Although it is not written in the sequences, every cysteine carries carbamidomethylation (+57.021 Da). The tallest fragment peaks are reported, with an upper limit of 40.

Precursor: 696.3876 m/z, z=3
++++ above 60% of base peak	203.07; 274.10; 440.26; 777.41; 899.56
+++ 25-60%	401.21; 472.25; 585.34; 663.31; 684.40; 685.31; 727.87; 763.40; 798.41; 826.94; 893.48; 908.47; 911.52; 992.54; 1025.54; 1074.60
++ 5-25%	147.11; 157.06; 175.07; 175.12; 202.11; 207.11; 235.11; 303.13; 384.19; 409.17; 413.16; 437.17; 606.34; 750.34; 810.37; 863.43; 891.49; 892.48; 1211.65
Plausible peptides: {"REEGGVGLLNYPLVSDIKK": "60%", "other": "40%"}
Fragment ions: 147.11: y1; 798.41: b8; 893.48: b9-H2O; 899.56: y8; 1025.54: b10
Apparently also in the isolation window: SDAYVVNEHYNIVLAPER, 3+, precursor 697.02. Ions: 175.12: y1; 203.07: b2; 274.10: b3; 401.21: y3; 437.17: b4; 472.25: y4; 585.34: y5; 684.40: y6; 1074.60: y9; 1211.65: y10

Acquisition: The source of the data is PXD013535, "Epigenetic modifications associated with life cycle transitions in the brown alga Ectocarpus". In terms of species, the sample is from Ectocarpus siliculosus. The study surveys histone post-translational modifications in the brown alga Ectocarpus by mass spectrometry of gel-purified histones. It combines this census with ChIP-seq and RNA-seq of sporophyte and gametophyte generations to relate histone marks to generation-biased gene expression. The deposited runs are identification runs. Conditions of this sample: strain: Ec32; material: histones from isolated nuclei; extract: acid-extracted histones, SDS-PAGE gel band, protease digest. Protein cleavage by trypsin. Data were collected with HCD fragmentation on Q Exactive HF-X.